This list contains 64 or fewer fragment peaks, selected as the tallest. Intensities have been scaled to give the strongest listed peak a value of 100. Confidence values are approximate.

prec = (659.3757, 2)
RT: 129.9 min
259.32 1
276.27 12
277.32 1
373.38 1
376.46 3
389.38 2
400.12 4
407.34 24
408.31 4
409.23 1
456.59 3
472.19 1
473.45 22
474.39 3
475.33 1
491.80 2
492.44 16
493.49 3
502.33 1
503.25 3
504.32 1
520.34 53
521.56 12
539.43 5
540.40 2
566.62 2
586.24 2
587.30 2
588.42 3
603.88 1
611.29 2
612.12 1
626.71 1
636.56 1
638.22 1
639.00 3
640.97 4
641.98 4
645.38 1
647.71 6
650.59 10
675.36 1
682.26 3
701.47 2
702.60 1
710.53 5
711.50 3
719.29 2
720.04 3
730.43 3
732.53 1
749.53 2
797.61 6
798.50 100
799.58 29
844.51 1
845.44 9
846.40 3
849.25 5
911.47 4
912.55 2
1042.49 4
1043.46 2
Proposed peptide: FQMIPLDPK(tmt)
Assignment confidence: 99%
Mods: a TMT 6/10/11-plex tag on K9 | Theoretical neutral mass: 1316.7365 Da | Error: +0.2 ppm | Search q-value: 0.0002 | From protein: Thrombospondin-1 (Thbs1, P35441) | Observed mass: 1316.737 Da | Residues whose order the peaks leave open: F1-Q2, P5-L6
Identified fragments:
mz,ion
376.46,y1+ +K(tmt)
473.45,y2+ +P
588.42,y3+ +D
798.50,y5+ +PL
276.27,b2+ +FQ
407.34,b3+ +M
520.34,b4+ +I
730.43,b6+ +PL
845.44,b7+ +D
503.25,b4-NH3+
492.44,a4+
650.59,prec-H2O++
408.31,b3+ isotope
474.39,y2+ isotope
504.32,b4-NH3+ isotope
799.58,y5+ isotope
846.40,b7+ isotope

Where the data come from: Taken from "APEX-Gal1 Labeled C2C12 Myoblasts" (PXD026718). Taxonomy: Mus musculus. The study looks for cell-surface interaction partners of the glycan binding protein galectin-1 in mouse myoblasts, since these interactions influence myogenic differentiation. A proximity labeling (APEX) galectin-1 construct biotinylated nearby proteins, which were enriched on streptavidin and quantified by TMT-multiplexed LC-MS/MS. Lysate methanol-precipitated, dissolved in urea, reduced with TCEP, alkylated with iodoacetamide, biotinylated proteins enriched on streptavidin beads, trypsin digested, TMT labeled and pooled; EASY PepMap RSLC C18 nanoLC on Orbitrap Fusion Tribrid. Recorded for this sample: strain: C2C12; material: myoblast cells; treatment: APEX-galectin-1 proximity labeling; extract: streptavidin enrichment of biotinylated proteins. Enzymatic digestion was performed using trypsin. Instrument: Orbitrap Fusion, CID. Fragment tolerance: 0.5 m/z.